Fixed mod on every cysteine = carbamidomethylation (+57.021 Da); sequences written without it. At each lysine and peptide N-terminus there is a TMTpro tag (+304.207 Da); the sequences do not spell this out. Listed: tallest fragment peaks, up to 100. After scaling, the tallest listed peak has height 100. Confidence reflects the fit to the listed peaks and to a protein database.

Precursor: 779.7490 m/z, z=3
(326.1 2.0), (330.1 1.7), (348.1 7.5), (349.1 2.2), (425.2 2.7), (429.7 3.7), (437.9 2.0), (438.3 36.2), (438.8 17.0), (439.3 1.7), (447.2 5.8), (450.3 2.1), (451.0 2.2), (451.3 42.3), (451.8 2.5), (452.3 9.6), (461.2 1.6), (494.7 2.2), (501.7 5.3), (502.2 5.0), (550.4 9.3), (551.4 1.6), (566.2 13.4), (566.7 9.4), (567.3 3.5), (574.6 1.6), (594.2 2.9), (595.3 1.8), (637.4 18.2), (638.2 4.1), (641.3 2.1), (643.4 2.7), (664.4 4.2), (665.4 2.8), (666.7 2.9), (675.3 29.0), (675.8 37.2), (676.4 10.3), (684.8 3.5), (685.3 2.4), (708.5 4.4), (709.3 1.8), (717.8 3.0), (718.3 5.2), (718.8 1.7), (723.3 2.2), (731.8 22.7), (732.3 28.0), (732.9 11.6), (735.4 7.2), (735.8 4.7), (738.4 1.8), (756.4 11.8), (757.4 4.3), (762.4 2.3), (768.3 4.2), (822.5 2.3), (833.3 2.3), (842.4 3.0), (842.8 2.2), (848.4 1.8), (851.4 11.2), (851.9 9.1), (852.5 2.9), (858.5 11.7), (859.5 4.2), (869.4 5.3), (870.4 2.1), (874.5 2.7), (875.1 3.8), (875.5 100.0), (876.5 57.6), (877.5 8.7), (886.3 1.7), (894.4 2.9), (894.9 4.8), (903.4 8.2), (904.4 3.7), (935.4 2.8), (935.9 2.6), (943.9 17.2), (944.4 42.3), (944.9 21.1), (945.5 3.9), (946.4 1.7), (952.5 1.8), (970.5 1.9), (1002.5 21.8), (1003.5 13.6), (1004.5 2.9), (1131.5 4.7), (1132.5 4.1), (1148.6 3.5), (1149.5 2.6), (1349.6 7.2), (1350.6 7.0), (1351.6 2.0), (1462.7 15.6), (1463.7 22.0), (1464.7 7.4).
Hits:
- NSSYFVEW[Dioxidation]IPNNVK, probability 0.90
Calculated mass: 2336.2298 Da | Observed mass: 2336.225 Da | Order not fixed by the main ion series: N1-Y4, P10-N11
Fragment matches: y5++ (438.3), y1 (451.3), y2 (550.4), y2 iso1 (551.4), b7++ (566.2), y3 (664.4), b8++ (675.8), b9++ (732.3), b4 (756.4), b4 iso1 (757.4), y5-NH3 (858.5), y5-NH3 iso1 (859.5), y5 (875.5), y5 iso1 (876.5), b5 (903.4), b5 iso1 (904.4), b13++ (944.4), b6 (1002.5), b6 iso1 (1003.5), b7 (1131.5), b7 iso1 (1132.5), b8 (1349.6), b8 iso1 (1350.6), b9 (1462.7)

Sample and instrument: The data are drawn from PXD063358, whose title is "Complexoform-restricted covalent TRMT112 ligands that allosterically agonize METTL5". The sample originates from Homo sapiens. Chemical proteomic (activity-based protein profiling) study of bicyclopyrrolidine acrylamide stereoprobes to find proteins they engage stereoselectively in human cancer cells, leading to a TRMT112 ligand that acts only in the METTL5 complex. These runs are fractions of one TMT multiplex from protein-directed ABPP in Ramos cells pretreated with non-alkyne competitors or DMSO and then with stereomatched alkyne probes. Sample conditions: strain: Ramos; material: cells; extract: streptavidin enrichment of probe-labelled proteins (protein-directed ABPP); method: TMT multiplex, MS3, Orbitrap; multiplexed conditions: DMSO or competitors FWG-1A, FWG-1B, FWG-2A, FWG-2B (50 µM, 3 h) followed by alkyne probes FWG-3A, FWG-3B, FWG-4A, FWG-4B (10 µM, 1 h); fraction: 09. The digesting enzyme was trypsin. Fragmentation used: CID. Fragments were measured at unit resolution, so match them within 0.5 m/z.